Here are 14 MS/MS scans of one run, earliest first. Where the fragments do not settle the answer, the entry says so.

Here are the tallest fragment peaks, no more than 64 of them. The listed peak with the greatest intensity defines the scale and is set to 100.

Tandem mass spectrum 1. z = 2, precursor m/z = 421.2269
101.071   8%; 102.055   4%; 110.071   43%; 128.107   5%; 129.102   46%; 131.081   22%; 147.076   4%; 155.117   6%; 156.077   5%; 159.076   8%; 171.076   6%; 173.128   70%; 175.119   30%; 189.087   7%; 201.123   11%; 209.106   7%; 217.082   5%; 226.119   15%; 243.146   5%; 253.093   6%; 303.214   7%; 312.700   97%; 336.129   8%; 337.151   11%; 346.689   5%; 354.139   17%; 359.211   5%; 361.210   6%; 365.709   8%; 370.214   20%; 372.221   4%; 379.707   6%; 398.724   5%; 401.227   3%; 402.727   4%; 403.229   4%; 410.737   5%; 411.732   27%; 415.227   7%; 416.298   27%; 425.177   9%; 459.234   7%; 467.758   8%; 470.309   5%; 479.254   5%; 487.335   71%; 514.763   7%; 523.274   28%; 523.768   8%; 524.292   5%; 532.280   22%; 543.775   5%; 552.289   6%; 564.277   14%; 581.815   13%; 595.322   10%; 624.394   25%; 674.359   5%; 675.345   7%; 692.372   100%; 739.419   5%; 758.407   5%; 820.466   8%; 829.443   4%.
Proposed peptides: not identified

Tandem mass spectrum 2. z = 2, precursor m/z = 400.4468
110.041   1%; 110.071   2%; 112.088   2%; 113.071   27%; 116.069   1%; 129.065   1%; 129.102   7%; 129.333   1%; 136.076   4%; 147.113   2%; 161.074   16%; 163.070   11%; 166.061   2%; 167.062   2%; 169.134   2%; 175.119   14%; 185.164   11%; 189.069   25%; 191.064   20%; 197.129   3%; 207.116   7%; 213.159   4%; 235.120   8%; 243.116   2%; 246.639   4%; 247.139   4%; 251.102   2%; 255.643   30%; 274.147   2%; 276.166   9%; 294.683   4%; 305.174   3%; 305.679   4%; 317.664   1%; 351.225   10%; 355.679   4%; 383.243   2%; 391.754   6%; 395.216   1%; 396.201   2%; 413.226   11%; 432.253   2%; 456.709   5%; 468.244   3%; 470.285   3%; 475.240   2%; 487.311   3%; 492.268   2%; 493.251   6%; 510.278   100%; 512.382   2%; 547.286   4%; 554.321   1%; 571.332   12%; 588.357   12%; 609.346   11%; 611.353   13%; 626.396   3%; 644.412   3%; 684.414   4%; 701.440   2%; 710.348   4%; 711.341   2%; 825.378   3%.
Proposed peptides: no reliable match

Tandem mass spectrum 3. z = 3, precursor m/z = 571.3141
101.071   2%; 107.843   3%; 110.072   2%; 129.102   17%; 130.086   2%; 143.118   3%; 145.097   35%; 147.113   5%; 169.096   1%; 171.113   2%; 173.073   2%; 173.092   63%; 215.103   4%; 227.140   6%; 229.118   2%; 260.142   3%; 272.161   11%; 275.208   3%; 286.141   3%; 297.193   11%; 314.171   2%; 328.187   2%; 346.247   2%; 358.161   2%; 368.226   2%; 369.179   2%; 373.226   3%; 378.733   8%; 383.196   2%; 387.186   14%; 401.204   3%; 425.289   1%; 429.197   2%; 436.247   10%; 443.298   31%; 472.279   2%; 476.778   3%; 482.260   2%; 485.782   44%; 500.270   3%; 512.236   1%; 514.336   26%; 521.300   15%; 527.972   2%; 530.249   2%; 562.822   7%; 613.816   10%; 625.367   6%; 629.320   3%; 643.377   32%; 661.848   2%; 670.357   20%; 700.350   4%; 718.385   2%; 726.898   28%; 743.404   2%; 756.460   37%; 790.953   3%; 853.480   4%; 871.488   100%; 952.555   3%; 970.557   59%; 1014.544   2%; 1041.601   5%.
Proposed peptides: none found
A peptide near this m/z would explain some peaks: TAVDLEAPAKK, 2+, precursor 571.82. Ions: 147.113 -> y1, 173.092 -> b2, 272.161 -> b3, 275.208 -> y2, 346.247 -> y3, 387.186 -> b4, 443.298 -> y4, 500.270 -> b5, 514.336 -> y5, 643.377 -> y6, 700.350 -> b7, 756.460 -> y7, 871.488 -> y8, 970.557 -> y9

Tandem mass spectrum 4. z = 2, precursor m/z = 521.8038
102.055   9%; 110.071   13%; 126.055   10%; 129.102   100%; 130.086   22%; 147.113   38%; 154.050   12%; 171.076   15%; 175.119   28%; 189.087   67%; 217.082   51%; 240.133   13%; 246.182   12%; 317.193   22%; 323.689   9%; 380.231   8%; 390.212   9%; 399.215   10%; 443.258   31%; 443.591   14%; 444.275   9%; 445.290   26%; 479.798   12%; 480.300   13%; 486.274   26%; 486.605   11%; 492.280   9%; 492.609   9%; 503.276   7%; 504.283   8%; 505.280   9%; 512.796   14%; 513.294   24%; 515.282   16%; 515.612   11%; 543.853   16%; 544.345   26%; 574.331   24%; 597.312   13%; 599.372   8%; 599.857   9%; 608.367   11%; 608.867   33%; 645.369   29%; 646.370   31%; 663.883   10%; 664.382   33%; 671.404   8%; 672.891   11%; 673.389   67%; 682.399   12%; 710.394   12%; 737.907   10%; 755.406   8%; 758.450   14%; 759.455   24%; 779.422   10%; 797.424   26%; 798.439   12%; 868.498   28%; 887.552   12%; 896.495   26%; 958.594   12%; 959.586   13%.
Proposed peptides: no peptide assigned

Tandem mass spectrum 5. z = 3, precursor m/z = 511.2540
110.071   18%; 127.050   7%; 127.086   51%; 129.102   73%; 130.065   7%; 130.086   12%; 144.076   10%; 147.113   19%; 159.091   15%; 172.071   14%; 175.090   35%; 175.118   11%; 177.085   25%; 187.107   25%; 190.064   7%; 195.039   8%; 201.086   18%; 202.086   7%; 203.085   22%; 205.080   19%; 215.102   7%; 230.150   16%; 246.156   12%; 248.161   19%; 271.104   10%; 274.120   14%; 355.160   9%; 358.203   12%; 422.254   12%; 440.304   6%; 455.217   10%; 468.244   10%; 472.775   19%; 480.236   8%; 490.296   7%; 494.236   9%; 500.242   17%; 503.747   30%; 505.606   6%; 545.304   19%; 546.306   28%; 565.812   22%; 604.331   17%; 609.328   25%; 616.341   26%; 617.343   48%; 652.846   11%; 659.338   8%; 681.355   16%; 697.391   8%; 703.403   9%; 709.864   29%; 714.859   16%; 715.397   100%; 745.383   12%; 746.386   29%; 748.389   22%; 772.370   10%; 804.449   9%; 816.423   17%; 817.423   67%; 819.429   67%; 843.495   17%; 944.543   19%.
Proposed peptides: no peptide assigned

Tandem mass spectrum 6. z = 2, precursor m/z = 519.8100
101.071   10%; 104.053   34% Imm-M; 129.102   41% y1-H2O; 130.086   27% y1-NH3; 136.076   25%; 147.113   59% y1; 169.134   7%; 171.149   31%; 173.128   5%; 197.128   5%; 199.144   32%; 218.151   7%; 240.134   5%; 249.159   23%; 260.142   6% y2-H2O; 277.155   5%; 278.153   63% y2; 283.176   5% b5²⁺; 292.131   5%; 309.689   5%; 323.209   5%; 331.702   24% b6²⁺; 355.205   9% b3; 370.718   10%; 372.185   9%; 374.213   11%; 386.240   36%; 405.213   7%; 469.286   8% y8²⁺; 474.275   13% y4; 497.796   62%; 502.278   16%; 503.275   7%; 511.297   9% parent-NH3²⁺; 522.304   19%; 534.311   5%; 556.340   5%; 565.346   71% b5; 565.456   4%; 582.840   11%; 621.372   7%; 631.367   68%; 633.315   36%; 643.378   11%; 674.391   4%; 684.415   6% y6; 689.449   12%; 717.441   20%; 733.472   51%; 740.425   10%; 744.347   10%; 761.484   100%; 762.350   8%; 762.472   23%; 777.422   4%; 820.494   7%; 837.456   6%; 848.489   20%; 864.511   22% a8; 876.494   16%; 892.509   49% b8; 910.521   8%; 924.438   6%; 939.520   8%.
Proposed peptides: {"TPRPLPVMK": "85%", "other": "15%"}
Further peaks fit a co-eluting peptide: VVVPPKGAAPSAVPAAK, 3+, precursor 520.32. Ions: 199.144 -> b2, 218.151 -> y2, 386.240 -> y4, 643.378 -> y7, 740.425 -> y8, 939.520 -> y11

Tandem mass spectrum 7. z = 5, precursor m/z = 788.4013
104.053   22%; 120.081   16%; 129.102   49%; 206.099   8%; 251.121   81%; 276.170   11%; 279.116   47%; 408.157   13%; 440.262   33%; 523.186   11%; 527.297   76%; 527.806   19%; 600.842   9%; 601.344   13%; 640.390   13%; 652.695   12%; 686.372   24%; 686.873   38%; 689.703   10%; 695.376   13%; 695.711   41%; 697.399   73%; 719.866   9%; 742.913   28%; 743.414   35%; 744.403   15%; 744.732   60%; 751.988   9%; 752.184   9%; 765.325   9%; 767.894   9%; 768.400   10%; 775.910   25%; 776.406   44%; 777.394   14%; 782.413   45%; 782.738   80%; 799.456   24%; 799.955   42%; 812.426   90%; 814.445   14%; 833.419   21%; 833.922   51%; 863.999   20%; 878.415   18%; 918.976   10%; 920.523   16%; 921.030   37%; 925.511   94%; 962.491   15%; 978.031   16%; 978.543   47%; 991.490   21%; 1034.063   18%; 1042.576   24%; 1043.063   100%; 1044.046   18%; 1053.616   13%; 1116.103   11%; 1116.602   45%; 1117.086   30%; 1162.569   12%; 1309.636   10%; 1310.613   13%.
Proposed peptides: unknown
A peptide near this m/z would explain some peaks: MFEDNKLLGNFKLDGISPAPR, 3+, precursor 788.08. Ions: 279.116 -> b2, 408.157 -> b3, 440.262 -> y4, 523.186 -> b4, 527.297 -> y5, 697.399 -> y7, 765.325 -> b6, 812.426 -> y8, 925.511 -> y9, 991.490 -> b8

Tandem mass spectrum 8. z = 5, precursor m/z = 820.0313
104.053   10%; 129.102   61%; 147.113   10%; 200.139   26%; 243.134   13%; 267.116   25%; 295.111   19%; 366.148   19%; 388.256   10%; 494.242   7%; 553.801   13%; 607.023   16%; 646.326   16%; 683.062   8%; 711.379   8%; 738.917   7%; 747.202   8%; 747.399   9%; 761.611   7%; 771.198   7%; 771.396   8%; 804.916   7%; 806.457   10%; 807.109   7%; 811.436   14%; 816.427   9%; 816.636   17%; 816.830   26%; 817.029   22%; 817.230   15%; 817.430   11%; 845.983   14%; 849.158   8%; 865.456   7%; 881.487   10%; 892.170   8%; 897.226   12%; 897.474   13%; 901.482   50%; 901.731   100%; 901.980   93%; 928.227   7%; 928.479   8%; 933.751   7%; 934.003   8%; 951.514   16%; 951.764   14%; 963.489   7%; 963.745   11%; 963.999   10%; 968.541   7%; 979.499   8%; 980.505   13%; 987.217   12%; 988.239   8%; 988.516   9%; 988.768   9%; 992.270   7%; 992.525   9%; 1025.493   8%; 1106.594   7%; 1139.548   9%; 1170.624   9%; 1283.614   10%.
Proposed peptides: no reliable match

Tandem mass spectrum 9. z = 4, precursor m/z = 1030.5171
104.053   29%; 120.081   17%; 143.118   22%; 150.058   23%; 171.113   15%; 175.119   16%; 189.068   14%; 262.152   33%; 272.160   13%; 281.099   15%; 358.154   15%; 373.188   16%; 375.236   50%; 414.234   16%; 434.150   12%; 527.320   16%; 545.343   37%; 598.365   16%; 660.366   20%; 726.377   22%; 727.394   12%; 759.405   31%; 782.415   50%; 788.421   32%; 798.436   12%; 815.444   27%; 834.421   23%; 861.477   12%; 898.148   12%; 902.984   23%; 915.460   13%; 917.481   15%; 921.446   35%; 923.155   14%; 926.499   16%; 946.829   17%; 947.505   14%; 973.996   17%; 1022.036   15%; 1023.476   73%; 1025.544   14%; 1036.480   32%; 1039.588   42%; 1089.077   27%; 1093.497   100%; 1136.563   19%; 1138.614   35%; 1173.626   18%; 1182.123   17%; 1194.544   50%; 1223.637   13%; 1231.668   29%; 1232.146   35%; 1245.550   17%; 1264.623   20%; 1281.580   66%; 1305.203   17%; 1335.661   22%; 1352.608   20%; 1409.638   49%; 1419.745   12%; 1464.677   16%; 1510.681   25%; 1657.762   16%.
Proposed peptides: no peptide assigned

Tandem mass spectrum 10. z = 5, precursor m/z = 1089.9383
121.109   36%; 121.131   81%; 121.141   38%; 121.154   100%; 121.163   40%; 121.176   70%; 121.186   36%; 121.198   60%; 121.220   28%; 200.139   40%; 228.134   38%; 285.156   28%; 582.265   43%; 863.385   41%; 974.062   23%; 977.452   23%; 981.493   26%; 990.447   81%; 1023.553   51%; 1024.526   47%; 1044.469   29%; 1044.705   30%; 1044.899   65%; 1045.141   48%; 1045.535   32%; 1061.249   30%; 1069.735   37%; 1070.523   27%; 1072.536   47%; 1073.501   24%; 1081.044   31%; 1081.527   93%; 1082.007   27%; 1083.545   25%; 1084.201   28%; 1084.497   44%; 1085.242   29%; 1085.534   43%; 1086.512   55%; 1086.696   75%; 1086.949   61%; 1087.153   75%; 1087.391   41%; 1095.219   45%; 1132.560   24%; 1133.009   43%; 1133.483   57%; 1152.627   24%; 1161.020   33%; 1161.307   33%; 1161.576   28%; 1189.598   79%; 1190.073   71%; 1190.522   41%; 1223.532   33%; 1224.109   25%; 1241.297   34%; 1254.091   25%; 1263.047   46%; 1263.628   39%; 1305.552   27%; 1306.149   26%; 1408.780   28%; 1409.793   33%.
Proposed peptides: not identified

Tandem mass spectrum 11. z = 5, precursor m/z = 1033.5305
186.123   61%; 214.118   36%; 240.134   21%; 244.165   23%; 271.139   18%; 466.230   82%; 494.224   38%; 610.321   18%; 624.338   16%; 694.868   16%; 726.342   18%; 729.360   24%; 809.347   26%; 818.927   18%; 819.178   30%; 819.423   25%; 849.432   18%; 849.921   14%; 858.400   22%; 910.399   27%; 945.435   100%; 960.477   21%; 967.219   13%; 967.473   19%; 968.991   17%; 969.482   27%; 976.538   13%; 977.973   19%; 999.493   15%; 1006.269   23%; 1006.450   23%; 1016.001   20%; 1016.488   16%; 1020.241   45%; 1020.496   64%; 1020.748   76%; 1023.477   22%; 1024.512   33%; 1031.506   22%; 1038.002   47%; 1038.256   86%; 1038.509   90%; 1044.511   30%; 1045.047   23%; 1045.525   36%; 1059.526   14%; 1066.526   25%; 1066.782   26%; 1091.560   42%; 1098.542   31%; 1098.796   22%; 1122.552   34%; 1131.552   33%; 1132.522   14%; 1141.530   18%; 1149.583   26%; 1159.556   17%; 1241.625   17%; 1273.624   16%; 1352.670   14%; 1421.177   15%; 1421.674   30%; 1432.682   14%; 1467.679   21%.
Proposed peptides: no confident match
A peptide near this m/z would explain some peaks: AAGSLSIDMVVLTPDCYSPK, 2+, precursor 1034.02. Ions: 244.165 -> y2, 809.347 -> y7, 910.399 -> y8, 1023.477 -> y9, 1122.552 -> y10, 1467.679 -> y13

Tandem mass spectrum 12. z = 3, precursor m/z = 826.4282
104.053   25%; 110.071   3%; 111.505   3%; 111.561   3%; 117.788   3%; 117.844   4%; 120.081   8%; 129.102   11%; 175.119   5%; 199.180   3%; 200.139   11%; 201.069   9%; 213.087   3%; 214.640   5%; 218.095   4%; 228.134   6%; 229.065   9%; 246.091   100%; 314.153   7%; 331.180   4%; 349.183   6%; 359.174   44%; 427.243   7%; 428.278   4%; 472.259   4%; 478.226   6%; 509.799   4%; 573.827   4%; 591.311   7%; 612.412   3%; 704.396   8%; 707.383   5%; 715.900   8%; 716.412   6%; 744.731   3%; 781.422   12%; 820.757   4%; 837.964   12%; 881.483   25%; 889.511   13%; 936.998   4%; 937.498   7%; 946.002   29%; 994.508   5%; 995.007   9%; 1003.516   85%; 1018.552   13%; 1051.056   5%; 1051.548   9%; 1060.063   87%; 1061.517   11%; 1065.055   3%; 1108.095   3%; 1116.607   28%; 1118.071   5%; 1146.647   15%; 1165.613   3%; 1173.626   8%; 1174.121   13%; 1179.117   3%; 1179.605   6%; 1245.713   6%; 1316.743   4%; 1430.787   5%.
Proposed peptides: unassigned

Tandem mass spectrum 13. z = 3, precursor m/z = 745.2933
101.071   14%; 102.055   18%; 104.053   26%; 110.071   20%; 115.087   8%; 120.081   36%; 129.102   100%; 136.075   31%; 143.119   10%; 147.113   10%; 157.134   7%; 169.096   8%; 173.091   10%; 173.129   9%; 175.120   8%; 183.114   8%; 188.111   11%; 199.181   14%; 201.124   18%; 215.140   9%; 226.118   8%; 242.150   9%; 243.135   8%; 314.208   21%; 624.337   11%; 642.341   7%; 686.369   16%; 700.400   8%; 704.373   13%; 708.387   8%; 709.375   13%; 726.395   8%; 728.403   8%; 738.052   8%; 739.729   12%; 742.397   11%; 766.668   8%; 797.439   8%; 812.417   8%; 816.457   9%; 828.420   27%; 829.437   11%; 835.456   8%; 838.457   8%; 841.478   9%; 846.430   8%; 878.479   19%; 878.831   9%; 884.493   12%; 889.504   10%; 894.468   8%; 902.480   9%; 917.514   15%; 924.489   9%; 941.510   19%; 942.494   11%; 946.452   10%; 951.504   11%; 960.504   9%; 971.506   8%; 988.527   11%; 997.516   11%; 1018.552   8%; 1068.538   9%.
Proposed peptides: none found

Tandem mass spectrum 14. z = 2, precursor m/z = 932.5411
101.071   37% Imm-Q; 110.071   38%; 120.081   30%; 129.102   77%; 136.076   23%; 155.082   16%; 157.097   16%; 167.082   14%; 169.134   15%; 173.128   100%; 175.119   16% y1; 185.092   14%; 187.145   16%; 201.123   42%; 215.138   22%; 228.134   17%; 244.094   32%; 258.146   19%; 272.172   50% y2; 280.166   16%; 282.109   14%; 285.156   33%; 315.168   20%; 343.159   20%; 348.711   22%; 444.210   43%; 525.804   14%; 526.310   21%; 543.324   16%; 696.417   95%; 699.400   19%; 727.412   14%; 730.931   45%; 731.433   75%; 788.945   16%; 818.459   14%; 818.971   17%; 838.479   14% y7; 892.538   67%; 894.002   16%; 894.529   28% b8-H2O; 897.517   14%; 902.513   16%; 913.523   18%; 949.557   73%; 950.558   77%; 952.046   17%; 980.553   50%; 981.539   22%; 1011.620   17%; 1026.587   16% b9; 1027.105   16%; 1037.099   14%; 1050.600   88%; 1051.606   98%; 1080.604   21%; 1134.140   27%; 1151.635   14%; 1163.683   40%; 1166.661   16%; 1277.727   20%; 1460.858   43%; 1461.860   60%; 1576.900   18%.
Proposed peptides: {"RCANILIKNNKVQPPR": "25%", "other": "75%"}
Further peaks fit a co-eluting peptide: SLNEIKDKLLELGLSLGVQVDPSLLTGPVPQAKPR, 4+, precursor 932.04. Ions: 201.123 -> b2, 315.168 -> b3, 444.210 -> b4, 696.417 -> y6, 892.538 -> y8, 949.557 -> y9, 1050.600 -> y10, 1163.683 -> y11, 1460.858 -> y14

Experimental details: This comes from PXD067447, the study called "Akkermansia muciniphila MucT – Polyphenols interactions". Sample source (organism): Akkermansia muciniphila ATCC BAA-835. Proteins were cut into peptides with trypsin. Which instrument and fragmentation? Orbitrap Exploris 480 and HCD.